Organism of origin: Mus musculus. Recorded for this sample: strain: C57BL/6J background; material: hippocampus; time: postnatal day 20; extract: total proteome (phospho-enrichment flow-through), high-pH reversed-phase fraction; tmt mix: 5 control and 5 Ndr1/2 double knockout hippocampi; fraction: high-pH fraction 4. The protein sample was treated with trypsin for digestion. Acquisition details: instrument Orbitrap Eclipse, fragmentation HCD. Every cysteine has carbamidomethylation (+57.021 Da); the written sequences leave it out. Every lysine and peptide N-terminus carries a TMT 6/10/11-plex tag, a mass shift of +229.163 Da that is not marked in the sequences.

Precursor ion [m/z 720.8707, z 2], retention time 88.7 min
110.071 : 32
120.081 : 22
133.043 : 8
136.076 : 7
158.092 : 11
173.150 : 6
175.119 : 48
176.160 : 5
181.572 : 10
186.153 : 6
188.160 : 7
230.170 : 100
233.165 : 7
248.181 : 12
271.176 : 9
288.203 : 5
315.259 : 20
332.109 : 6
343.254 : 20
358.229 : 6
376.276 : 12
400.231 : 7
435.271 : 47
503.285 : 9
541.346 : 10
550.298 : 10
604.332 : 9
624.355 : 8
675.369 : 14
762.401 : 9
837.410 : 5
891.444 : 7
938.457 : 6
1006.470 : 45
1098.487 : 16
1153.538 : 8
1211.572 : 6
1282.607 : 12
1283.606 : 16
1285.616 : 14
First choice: ICTASEN(+0.98)FLR - very strong, 99%
PTMs: deamidation on N7
Theoretical neutral mass: 1439.7282 Da
Bond coverage: 9 of 9
Source protein: Neuronal membrane glycoprotein M6-a (Gpm6a, P35802)
Protein's organism: Mus musculus
Observed mass: 1439.727 Da
Residues whose order the peaks leave open: none
Annotated peaks:
m/z 120.081: F immonium
m/z 133.043: C(cam) immonium
m/z 158.092: y1-NH3+
m/z 175.119: y1+
m/z 230.170: cleaved tag
m/z 271.176: y2-NH3+
m/z 288.203: y2+
m/z 315.259: a1+
m/z 332.109: internal-SEN(+0.98)
m/z 343.254: b1+
m/z 435.271: y3+
m/z 503.285: b2+
m/z 550.298: y4+
m/z 604.332: b3+
m/z 675.369: b4+
m/z 762.401: b5+
m/z 837.410: y7+
m/z 891.444: b6+
m/z 938.457: y8+
m/z 1006.470: b7+
m/z 1098.487: y9+
m/z 1153.538: b8+